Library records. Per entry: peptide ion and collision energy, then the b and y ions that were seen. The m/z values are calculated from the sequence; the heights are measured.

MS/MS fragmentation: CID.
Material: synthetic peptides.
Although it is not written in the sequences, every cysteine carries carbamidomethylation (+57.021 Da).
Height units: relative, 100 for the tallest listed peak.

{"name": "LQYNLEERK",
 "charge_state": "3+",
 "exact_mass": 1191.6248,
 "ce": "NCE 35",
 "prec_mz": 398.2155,
 "moz": [951.489, 890.425, 788.426, 761.383, 674.383, 632.340, 561.299, 540.278, 523.767, 519.256, 476.248, 432.257, 405.213, 337.695, 303.214, 281.153, 242.150, 216.632, 152.111, 147.113],
 "abundance": [1, 1, 1, 1, 1, 1, 2, 26, 1, 1, 100, 2, 1, 1, 2, 1, 10, 1, 1, 1],
 "assignment": ["y7", "b7", "y6", "b6", "y5", "b5", "y4", "y8²⁺", "b8²⁺", "b4", "y7²⁺", "y3", "b3", "y5²⁺", "y2", "y4²⁺", "b2", "y3²⁺", "y2²⁺", "y1"]}

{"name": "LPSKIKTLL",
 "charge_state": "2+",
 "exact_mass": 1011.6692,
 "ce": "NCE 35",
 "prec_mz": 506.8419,
 "moz": [899.592, 881.582, 802.540, 768.498, 715.508, 667.450, 587.413, 539.355, 474.329, 450.300, 441.295, 426.271, 401.773, 384.753, 358.257, 346.234, 334.229, 298.176, 294.210, 270.181, 245.186, 211.144],
 "abundance": [5, 3, 16, 6, 4, 6, 9, 3, 5, 100, 39, 5, 9, 23, 1, 1, 1, 1, 1, 1, 2, 4],
 "assignment": ["y8", "b8", "y7", "b7", "y6", "b6", "y5", "b5", "y4", "y8²⁺", "b8²⁺", "b4", "y7²⁺", "b7²⁺", "y6²⁺", "y3", "b6²⁺", "b3", "y5²⁺", "b5²⁺", "y2", "b2"]}

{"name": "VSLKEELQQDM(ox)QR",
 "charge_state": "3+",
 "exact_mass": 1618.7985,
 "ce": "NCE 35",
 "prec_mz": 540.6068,
 "moz": [1317.635, 1192.526, 1170.600, 1055.573, 934.441, 927.515, 821.357, 799.456, 760.872, 723.351, 717.356, 693.298, 686.372, 660.814, 659.321, 596.767, 585.804, 565.240, 557.329, 532.245, 528.290, 467.724, 464.261, 450.213, 428.287, 411.182, 400.232, 347.153, 343.690, 303.178, 300.192, 283.124, 279.168, 225.610, 187.108, 175.119],
 "abundance": [1, 1, 1, 1, 1, 15, 8, 34, 61, 9, 100, 90, 13, 22, 10, 4, 16, 51, 2, 11, 60, 8, 57, 23, 3, 28, 12, 21, 1, 9, 1, 3, 1, 1, 10, 3],
 "assignment": ["b11", "y9", "b10", "b9", "y7", "b8", "y6", "b7", "y12²⁺", "b12²⁺", "y11²⁺", "y5", "b6", "y10²⁺", "b11²⁺", "y9²⁺", "b10²⁺", "y4", "b5", "y8²⁺", "b9²⁺", "y7²⁺", "b8²⁺", "y3", "b4", "y6²⁺", "b7²⁺", "y5²⁺", "b6²⁺", "y2", "b3", "y4²⁺", "b5²⁺", "y3²⁺", "b2", "y1"]}

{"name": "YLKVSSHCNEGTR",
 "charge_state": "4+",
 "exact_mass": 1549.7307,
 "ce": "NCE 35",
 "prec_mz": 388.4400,
 "moz": [975.472, 960.395, 815.441, 736.304, 678.382, 638.293, 637.799, 609.782, 591.350, 576.274, 573.751, 545.261, 524.217, 504.318, 488.239, 480.701, 463.230, 462.231, 437.185, 425.864, 425.535, 408.224, 406.857, 405.250, 382.837, 368.656, 349.814, 333.188, 325.829, 296.179, 288.640, 277.155, 276.167, 272.485, 252.663, 231.619, 203.128, 175.119, 167.098, 138.587],
 "abundance": [1, 1, 1, 1, 1, 1, 1, 8, 1, 1, 2, 43, 5, 2, 4, 5, 21, 6, 1, 18, 18, 13, 100, 3, 2, 6, 3, 65, 3, 3, 1, 10, 14, 1, 2, 1, 1, 4, 1, 1],
 "assignment": ["b8", "y8", "b7", "y6", "b6", "b11²⁺", "y11²⁺", "b10²⁺", "b5", "y5", "y10²⁺", "b9²⁺", "y9²⁺", "b4", "b8²⁺", "y8²⁺", "y12³⁺", "y4", "y7²⁺", "b11³⁺", "y11³⁺", "b7²⁺", "b10³⁺", "b3", "y10³⁺", "y6²⁺", "y9³⁺", "y3", "b8³⁺", "b5²⁺", "y5²⁺", "b2", "y2", "b7³⁺", "b4²⁺", "y4²⁺", "b3²⁺", "y1", "y3²⁺", "y2²⁺"]}

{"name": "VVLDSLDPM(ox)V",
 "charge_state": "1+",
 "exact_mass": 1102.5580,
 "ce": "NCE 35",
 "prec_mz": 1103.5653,
 "moz": [1004.497, 986.486, 905.428, 839.451, 792.344, 742.398, 677.317, 627.371, 590.285, 514.287, 477.201, 427.255, 362.174, 312.228],
 "abundance": [1, 20, 17, 2, 6, 100, 5, 11, 2, 7, 18, 4, 46, 1],
 "assignment": ["y9", "b9", "y8", "b8", "y7", "b7", "y6", "b6", "y5", "b5", "y4", "b4", "y3", "b3"]}

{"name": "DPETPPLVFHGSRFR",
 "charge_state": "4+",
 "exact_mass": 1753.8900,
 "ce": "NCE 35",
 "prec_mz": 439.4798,
 "moz": [1005.538, 996.504, 906.469, 849.435, 820.439, 790.896, 759.401, 750.367, 717.362, 707.391, 656.867, 639.312, 637.283, 622.342, 608.341, 595.796, 567.285, 565.320, 559.815, 547.295, 540.230, 527.600, 514.944, 478.288, 443.177, 438.247, 380.204, 373.545, 342.130, 322.187, 311.675, 283.164, 253.805, 239.648, 213.087, 189.112, 175.119, 160.101],
 "abundance": [1, 1, 1, 5, 1, 1, 1, 22, 1, 1, 30, 3, 11, 3, 100, 9, 3, 3, 42, 6, 19, 5, 5, 1, 14, 4, 23, 3, 22, 2, 12, 1, 5, 1, 21, 1, 3, 1],
 "assignment": ["y8", "b9", "y7", "b8", "y14²⁺", "b14²⁺", "y6", "b7", "b13²⁺", "y12²⁺", "y11²⁺", "b12²⁺", "b6", "y5", "y10²⁺", "b11²⁺", "b10²⁺", "y4", "y9²⁺", "y14³⁺", "b5", "b14³⁺", "y13³⁺", "y3", "b4", "y11³⁺", "y6²⁺", "y9³⁺", "b3", "y2", "y5²⁺", "y4²⁺", "y6³⁺", "y3²⁺", "b2", "y4³⁺", "y1", "y3³⁺"]}

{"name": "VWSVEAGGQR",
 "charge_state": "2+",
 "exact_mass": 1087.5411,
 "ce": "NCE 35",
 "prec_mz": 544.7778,
 "moz": [989.480, 914.437, 803.401, 786.378, 729.357, 716.369, 672.335, 617.300, 601.298, 495.244, 488.258, 472.255, 417.220, 402.204, 373.187, 360.199, 309.154, 303.178, 286.155, 175.119],
 "abundance": [1, 2, 100, 3, 3, 14, 8, 25, 5, 9, 18, 4, 21, 1, 7, 6, 1, 1, 37, 2],
 "assignment": ["y9", "b9", "y8", "b8", "b7", "y7", "b6", "y6", "b5", "y9²⁺", "y5", "b4", "y4", "y8²⁺", "b3", "y3", "y6²⁺", "y2", "b2", "y1"]}

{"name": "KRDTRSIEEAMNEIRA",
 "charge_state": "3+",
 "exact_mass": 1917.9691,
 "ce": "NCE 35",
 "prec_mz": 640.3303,
 "moz": [1262.604, 1186.617, 1175.573, 1115.580, 1062.488, 986.538, 933.446, 915.468, 857.495, 837.417, 817.894, 804.403, 780.875, 760.380, 744.411, 733.366, 716.354, 709.856, 659.333, 657.379, 631.806, 602.326, 593.812, 588.290, 558.294, 531.748, 501.278, 493.773, 488.283, 467.227, 429.251, 402.705, 400.230, 372.709, 367.187, 359.240, 329.193, 285.203, 251.143, 246.156, 180.124],
 "abundance": [3, 1, 2, 1, 5, 1, 7, 8, 3, 10, 19, 14, 100, 88, 3, 6, 11, 2, 3, 2, 21, 11, 6, 3, 13, 4, 4, 9, 4, 1, 2, 1, 20, 3, 1, 33, 4, 4, 2, 2, 1],
 "assignment": ["y11", "b10", "y10", "b9", "y9", "b8", "y8", "b15²⁺", "b7", "b14²⁺", "y14²⁺", "y7", "b13²⁺", "y13²⁺", "b6", "y6", "b12²⁺", "y12²⁺", "b11²⁺", "b5", "y11²⁺", "y5", "b10²⁺", "y10²⁺", "b9²⁺", "y9²⁺", "b4", "b8²⁺", "y4", "y8²⁺", "b7²⁺", "y7²⁺", "b3", "b6²⁺", "y6²⁺", "y3", "b5²⁺", "b2", "b4²⁺", "y2", "y3²⁺"]}

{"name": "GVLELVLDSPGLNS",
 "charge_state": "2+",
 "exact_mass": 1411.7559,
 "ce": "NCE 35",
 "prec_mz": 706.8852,
 "moz": [1307.721, 1256.673, 1193.678, 1143.589, 1080.594, 1023.572, 1014.547, 926.519, 901.463, 839.487, 802.394, 724.460, 689.310, 611.376, 574.283, 512.308, 487.251, 399.224, 390.198, 333.177, 270.181, 220.093],
 "abundance": [1, 1, 3, 3, 1, 1, 7, 7, 8, 14, 100, 12, 17, 87, 12, 7, 7, 4, 1, 1, 1, 1],
 "assignment": ["b13", "y12", "b12", "y11", "b11", "b10", "y10", "b9", "y9", "b8", "y8", "b7", "y7", "b6", "y6", "b5", "y5", "b4", "y4", "y3", "b3", "y2"]}